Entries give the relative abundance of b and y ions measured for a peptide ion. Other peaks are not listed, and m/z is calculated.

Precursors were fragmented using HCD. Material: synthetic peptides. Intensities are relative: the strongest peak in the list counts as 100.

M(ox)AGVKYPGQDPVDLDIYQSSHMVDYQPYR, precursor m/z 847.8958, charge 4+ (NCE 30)
175.1190(35) y1
219.0798(55) b2
276.1013(27) b3
375.1697(27) b4
435.2350(58) y3
503.2646(11) b5
532.2475(18) b10^2+
563.2936(19) y4
580.7739(13) b11^2+
604.7795(14) y9^2+
666.3279(39) b6
726.3569(100) y5
776.0318(14) y19^3+
820.4022(17) b8
837.3725(48) y13^2+
841.3839(42) y6
893.9145(32) y14^2+
940.4523(49) y7
948.4608(11) b9
951.4280(39) y15^2+
1007.9700(21) y16^2+
1047.4961(12) b19^2+
1057.5011(11) y27^3+
1063.4877(50) b10
1065.4835(60) y17^2+
1071.4928(50) y8
1115.0177(21) y18^2+
1163.5441(29) y19^2+
1208.5518(26) y9
1295.5837(27) y10
1382.6157(38) y11
1510.6743(18) y12
1673.7377(25) y13

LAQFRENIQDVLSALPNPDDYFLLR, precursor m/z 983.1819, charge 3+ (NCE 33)
175.1190(12) y1
185.1284(7) b2
288.2030(3) y2
313.1870(3) b3
486.7667(3) b8^2+
519.7664(4) y8^2+
550.7960(6) b9^2+
608.3094(43) b10^2+
625.3142(9) y10^2+
657.8437(14) b11^2+
711.4188(14) y5
757.9017(3) b13^2+
826.4457(12) y6
898.4887(5) b16^2+
972.5261(13) b8
1038.5255(20) y8
1100.5847(5) b9
1152.5684(7) y9
1215.6117(17) b10
1249.6212(100) y10
1314.6801(8) b11
1362.7052(10) y11
1433.7423(5) y12
1520.7744(4) y13

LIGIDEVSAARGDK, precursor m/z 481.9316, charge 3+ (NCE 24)
147.1128(1) y1
227.1754(8) b2
262.1397(1) y2
284.1969(1) b3
309.1719(1) y6^2+
319.1612(1) y3
352.6879(1) y7^2+
397.2809(1) b4
402.2221(1) y8^2+
466.7434(2) y9^2+
475.2623(1) y4
512.3079(1) b5
524.2569(7) y10^2+
546.2994(1) y5
580.7990(2) y11^2+
609.3097(100) y12^2+
617.3365(1) y6
641.3505(1) b6
665.8517(12) y13^2+
704.3686(5) y7
803.4370(2) y8
932.4796(1) y9
1047.5065(1) y10

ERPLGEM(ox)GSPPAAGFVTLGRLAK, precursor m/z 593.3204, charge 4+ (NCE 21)
147.1128(1) y1
286.1510(4) b2
341.6796(1) b6^2+
383.2037(1) b3
415.1973(11) b7^2+
443.7080(8) b8^2+
466.6136(32) y14^3+
487.2240(35) b9^2+
495.6243(1) y15^3+
496.2878(4) b4
535.7504(2) b10^2+
544.3566(1) y5
553.3093(2) b5
563.6432(9) y17^3+
606.6575(1) y18^3+
625.6646(1) y19^3+
650.8904(14) y13^2+
682.3519(9) b6
695.7102(4) y21^3+
699.4168(100) y14^2+
742.9328(5) y15^2+
758.4883(1) y7
771.4435(22) y16^2+
829.3873(1) b7
844.9612(1) y17^2+
886.4088(1) b8
973.4407(6) b9

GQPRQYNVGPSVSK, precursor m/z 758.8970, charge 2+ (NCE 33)
147.1128(29) y1
186.0873(28) b2
234.1448(100) y2
333.2133(24) y3
420.2453(5) y4
422.7067(5) b7^2+
439.2412(10) b4
472.2408(7) b8^2+
500.7516(14) b9^2+
517.2980(35) y5
549.2780(5) b10^2+
567.2997(7) b5
574.3195(54) y6
592.7940(8) b11^2+
666.3569(31) y12^2+
673.3879(12) y7
685.8442(2) b13^2+
730.3631(16) b6
787.4308(7) y8
844.4060(39) b7
943.4744(71) b8
950.4942(4) y9
1000.4959(84) b9
1078.5527(4) y10
1097.5487(3) b10
1184.5807(24) b11
1283.6492(25) b12
1331.7067(16) y12
1370.6812(10) b13

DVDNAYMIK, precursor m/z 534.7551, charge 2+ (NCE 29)
147.1128(11) y1
215.1026(25) b2
260.1969(9) y2
330.1296(4) b3
391.2374(12) y3
444.1725(1) b4
477.2417(1) y8^2+
515.2096(5) b5
554.3007(13) y4
625.3378(9) y5
739.3807(19) y6
854.4077(100) y7
953.4761(1) y8

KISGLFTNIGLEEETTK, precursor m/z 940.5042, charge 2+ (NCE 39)
147.1128(66) y1
242.1863(31) b2
248.1605(67) y2
329.2183(13) b3
349.2082(81) y3
478.2508(32) y4
499.3239(16) b5
607.2933(57) y5
736.3359(43) y6
849.4200(20) y7
861.4828(20) b8
906.4415(100) y8
1019.5255(26) y9
1031.5884(18) b10
1133.5685(18) y10
1234.6161(23) y11
1381.6846(17) y12
1531.8003(11) b14

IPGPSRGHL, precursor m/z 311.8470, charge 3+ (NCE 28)
132.1019(6) y1
211.1441(1) b2
269.1608(4) y2
326.1823(3) y3
333.6877(29) y6^2+
362.1985(42) y7^2+
401.7196(3) b8^2+
410.7249(33) y8^2+
482.2834(2) y4
569.3154(13) y5
666.3682(43) y6
723.3896(100) y7

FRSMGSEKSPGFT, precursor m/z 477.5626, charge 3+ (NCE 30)
120.0655(100) y1
267.1339(8) y2
304.1768(5) b2
333.6550(1) b6^2+
391.2088(4) b3
421.2082(5) y4
462.2238(3) b8^2+
505.7398(13) b9^2+
508.2402(3) y5
522.2493(10) b4
564.2555(2) y11^2+
579.2708(18) b5
582.7770(43) b11^2+
636.3351(7) y6
642.3061(21) y12^2+
656.3112(32) b12^2+
666.3028(14) b6
765.3777(2) y7
795.3454(31) b7
923.4404(10) b8
1010.4724(4) b9

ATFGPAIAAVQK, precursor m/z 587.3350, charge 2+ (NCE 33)
147.1128(18) y1
173.0921(29) b2
275.1714(21) y2
374.2398(21) y3
377.1819(13) b4
399.2476(97) y8^2+
427.7584(13) y9^2+
445.2769(30) y4
501.2926(4) y10^2+
516.3140(70) y5
629.3981(51) y6
658.3559(2) b7
700.4352(36) y7
797.4880(89) y8
854.5094(100) y9
1001.5778(33) y10